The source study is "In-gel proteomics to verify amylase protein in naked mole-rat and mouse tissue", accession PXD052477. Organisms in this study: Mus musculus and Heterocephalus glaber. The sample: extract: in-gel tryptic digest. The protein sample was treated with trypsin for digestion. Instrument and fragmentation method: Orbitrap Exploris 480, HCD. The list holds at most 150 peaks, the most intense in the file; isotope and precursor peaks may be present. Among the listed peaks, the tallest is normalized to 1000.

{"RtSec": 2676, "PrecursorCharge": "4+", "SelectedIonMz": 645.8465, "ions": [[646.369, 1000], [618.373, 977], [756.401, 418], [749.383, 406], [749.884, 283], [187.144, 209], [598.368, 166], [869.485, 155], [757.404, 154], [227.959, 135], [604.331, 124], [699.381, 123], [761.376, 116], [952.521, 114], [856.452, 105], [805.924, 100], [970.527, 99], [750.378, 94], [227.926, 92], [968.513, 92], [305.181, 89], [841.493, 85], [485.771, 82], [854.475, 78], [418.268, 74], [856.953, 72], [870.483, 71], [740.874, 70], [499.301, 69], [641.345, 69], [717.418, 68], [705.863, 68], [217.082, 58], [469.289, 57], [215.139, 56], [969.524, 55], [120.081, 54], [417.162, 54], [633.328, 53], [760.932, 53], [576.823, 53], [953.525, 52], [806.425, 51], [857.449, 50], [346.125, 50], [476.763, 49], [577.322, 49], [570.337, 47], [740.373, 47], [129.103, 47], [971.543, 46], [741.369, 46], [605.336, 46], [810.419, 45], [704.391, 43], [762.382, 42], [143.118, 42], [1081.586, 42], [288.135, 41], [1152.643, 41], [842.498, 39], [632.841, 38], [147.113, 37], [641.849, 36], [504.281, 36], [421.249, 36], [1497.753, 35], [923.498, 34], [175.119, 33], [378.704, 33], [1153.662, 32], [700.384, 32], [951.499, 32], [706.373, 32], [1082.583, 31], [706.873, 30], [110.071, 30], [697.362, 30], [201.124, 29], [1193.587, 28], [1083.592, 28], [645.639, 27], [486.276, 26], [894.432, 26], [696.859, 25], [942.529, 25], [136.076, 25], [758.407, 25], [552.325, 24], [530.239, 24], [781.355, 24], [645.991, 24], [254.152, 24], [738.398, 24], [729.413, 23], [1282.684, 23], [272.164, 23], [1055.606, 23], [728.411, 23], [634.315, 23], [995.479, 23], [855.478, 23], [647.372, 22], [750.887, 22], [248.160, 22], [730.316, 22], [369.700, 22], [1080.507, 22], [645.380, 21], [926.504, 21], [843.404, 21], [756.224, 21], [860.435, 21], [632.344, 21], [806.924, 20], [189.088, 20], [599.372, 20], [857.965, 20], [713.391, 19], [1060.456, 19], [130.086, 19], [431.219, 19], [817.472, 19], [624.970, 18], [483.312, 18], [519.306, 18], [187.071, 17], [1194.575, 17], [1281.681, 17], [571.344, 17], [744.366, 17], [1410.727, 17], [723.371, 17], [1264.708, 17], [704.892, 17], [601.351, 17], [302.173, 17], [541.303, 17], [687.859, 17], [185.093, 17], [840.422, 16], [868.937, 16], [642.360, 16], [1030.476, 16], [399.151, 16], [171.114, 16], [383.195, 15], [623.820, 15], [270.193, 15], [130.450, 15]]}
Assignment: IRAQTEGITISEEALNHLGEIGTK (confident)
Formula: C110H186N32O39
Monoisotopic mass: 2579.3555 Da
Precursor error: +0.5 ppm
Intensity explained: 53%
Source protein: RuvB-like helicase (Ruvbl1, G5BII2)
Protein's organism: Heterocephalus glaber
Residues the ladder does not order: I1-R2, A3-Q4, G19-E20
Labelled peaks: y1 at 147.113; y2 at 248.160; y3 at 305.181; y4 at 418.268; y6 at 604.331; y7 at 717.418; y8 at 854.475; y9 at 968.513; y10²⁺ at 541.303; y11 at 1152.643; y11²⁺ at 576.823; y12 at 1281.681; y12²⁺ at 641.345; y13 at 1410.727; y13²⁺ at 705.863; y14 at 1497.753; y14²⁺ at 749.383; y15²⁺ at 805.924; y16²⁺ at 856.452; b2 at 270.193; b4 at 469.289; b5 at 570.337; b6 at 699.381; b7 at 756.401; b7²⁺ at 378.704; b8 at 869.485; b9 at 970.527; b9²⁺ at 485.771; y1-H2O at 129.103; y1-NH3 at 130.086; y4-NH3²⁺ at 201.124; y9-NH3 at 951.499; y12-H2O²⁺ at 632.344; y13-H2O²⁺ at 696.859; y14-H2O²⁺ at 740.373; y14-NH3²⁺ at 740.874; b5-H2O at 552.325; b7-H2O at 738.398; b7-H2O²⁺ at 369.700; b9-H2O at 952.521; b9-H2O²⁺ at 476.763; a7 at 728.411; a8 at 841.493; int GI-CO at 143.118; int GI at 171.114; int EG at 187.071; int IT-CO at 187.144; int SE-CO at 189.088; int IT at 215.139; int SE at 217.082; int TIS at 302.173; int SEE at 346.125; int SEEA at 417.162; immonium H at 110.071; b9²⁺ 13C at 486.276; b5 13C at 571.344; y11²⁺ 13C at 577.322; y6 13C at 605.336; y12²⁺ 13C at 641.849; y13-H2O²⁺ 13C at 697.362; b6 13C at 700.384; y14-NH3²⁺ 13C at 741.369; y14²⁺ 13C at 749.884; b7 13C at 757.404; b7 13C2 at 758.407; y15²⁺ 13C at 806.425; y15²⁺ 13C2 at 806.924; a8 13C at 842.498; y8 13C at 855.478; y16²⁺ 13C at 856.953; y16²⁺ 13C2 at 857.449; b8 13C at 870.483; b9-H2O 13C at 953.525; y9 13C at 969.524; y12 13C at 1282.684